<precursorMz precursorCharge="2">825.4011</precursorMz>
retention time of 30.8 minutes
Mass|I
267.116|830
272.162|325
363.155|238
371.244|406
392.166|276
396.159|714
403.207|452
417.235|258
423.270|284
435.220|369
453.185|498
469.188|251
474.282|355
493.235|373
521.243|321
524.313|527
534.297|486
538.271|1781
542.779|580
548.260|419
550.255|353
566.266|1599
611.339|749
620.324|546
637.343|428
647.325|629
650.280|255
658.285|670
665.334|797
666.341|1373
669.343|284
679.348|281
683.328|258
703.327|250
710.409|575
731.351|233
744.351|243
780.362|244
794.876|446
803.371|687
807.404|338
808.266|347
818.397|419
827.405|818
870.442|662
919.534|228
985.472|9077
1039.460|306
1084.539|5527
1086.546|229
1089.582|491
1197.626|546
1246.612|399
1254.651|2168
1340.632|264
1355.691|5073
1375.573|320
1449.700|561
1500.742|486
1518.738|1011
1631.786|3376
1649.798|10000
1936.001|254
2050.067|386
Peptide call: MYTGLVN[Deamidated]C[Carbamidomethyl]VSTIYK (confidence 99%)
Modifications: deamidation on N7 and carbamidomethylation on C8
Theoretical neutral mass: 1648.7841 Da
Error: +2.2 ppm
Explained intensity: 73%
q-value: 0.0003
Neutral mass: 1648.788 Da
Residues whose order the peaks leave open: T11-I12, Y13-K14
Peak annotations: a2+ (267.12) | internal TGL (272.16) | b3+ (396.16) | b4+ (453.19) | y8++ (493.24) | y4+ (524.31) | a5+ (538.27) | y9++ (542.78) | b5-H2O+ (548.26) | b5+ (566.27) | y5+ (611.34) | a6+ (637.34) | b6-H2O+ (647.33) | b6+ (665.33) | y12-H2O++ (669.34) | y6+ (710.41) | b7+ (780.36) | y7+ (870.44) | y8+ (985.47) | b9+ (1039.46) | y9+ (1084.54) | y10+ (1197.63) | y11+ (1254.65) | b12+ (1340.63) | y12+ (1355.69) | y13-H2O+ (1500.74) | y13+ (1518.74) | precursor+ (1649.80)

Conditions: The sample analysed here came from Phytophthora nicotianae. Sample details: material: zoospore flagella membrane fraction; time: zoospore stage; medium: V8 liquid medium, then 2% water agar for 7 days, zoospores released in water; extract: membrane-enriched (Mem-PER), SDS-PAGE gel band in-gel tryptic digest. Digestion of the proteins employed trypsin. Which instrument? timsTOF Pro.